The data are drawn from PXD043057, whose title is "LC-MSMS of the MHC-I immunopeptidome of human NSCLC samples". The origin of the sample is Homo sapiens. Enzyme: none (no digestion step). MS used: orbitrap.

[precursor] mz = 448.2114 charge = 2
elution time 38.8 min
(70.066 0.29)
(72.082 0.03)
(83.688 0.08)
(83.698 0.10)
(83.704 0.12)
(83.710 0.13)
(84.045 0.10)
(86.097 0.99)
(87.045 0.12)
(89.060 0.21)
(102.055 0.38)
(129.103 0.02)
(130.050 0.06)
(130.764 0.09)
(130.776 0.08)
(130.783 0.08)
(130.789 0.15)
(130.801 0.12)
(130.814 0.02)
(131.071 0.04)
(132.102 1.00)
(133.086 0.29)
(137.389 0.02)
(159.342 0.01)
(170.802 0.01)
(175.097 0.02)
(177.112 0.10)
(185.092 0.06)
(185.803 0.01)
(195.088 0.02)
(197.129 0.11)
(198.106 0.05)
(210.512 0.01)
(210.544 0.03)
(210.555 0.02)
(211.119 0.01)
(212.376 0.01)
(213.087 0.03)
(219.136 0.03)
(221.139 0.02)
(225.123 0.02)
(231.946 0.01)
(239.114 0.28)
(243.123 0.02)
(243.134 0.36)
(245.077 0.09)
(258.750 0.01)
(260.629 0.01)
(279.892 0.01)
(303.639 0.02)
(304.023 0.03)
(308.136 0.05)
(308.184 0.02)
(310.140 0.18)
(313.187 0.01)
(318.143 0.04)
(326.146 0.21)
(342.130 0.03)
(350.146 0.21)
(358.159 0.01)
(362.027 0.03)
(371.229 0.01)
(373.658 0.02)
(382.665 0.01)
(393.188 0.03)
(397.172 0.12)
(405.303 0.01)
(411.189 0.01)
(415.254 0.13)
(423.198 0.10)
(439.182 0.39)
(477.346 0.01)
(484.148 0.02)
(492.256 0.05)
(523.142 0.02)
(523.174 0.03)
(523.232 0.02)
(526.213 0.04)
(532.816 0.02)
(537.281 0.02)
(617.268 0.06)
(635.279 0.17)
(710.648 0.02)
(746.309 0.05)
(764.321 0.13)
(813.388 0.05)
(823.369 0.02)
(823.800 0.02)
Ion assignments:
y1: 132.102
b2: 239.114
b3: 326.146
b4: 423.198
b5^2: 260.629
b6: 635.279
b6^2: 318.143
b7: 764.321
b7^2: 382.665
y2-H2O: 243.134
y3-H2O: 358.159
b3-H2O: 308.136
b6-H2O: 617.268
b7-H2O: 746.309
b7-H2O^2: 373.658
a2: 211.119
int(SP): 185.092
int(PD): 213.087
int(DE): 245.077
int(PPD): 310.140
int(PDE): 342.130
int(SPPD): 397.172
int(PPDE): 439.182
imm. P: 70.066
imm. E-H2O: 84.045
imm. L/I: 86.097
imm. E: 102.055
Interpretation: THSPPDEL (prob. 0.99)
Chemical formula: C38H58N10O15
Error: -0.1 ppm
Explained intensity: 62%
Bonds covered: 6 of 7
Source protein: Protein canopy homolog 3 (CNPY3, Q9BT09)
Protein positions: 271-278
Taxon: Homo sapiens
Order not shown by the fragments: T1-H2